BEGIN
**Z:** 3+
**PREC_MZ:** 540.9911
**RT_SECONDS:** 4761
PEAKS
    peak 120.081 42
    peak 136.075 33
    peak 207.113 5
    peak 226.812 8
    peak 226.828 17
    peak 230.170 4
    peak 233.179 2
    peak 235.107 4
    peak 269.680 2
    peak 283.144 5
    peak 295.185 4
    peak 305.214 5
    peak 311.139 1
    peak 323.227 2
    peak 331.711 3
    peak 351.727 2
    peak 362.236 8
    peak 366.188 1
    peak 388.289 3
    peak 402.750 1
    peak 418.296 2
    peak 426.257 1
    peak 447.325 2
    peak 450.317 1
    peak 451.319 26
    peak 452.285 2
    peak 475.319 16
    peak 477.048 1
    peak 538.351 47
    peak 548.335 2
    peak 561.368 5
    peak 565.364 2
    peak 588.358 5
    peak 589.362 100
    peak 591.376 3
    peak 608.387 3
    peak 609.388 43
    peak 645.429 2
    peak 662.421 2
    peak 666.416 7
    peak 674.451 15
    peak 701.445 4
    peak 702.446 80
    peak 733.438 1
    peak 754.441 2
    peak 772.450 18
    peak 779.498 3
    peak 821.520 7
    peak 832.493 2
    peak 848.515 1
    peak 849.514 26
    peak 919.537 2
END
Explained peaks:
120.081  F immonium
136.075  Y immonium
207.113  int(YA-CO)
235.107  int(YA)
269.680  y2++
283.144  int(FY-CO)
305.214  intact tag
311.139  int(FY)
362.236  b1+
447.325  a2+
451.319  y1+
475.319  b2+
538.351  y2+
561.368  a3+
589.362  b3+
591.376  y3-H2O+
609.388  y3+
674.451  a4+
702.446  b4+
754.441  y4-H2O+
772.450  y4+
821.520  a5+
832.493  b5-NH3+
849.514  b5+
Best candidate: (tmtpro)-GLNLFYASK(tmtpro)
Confidence in the match: 99%
Mods: a TMTpro tag on the N-terminus and a TMTpro tag on K9; Monoisotopic mass: 1619.9532 Da; Error: -1.1 ppm; Neutral mass: 1619.951 Da; Cleavage: one end was not made by the enzyme; Order not fixed by the main ion series: none

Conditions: Cleavage enzyme: trypsin. The instrument was Orbitrap Fusion Lumos.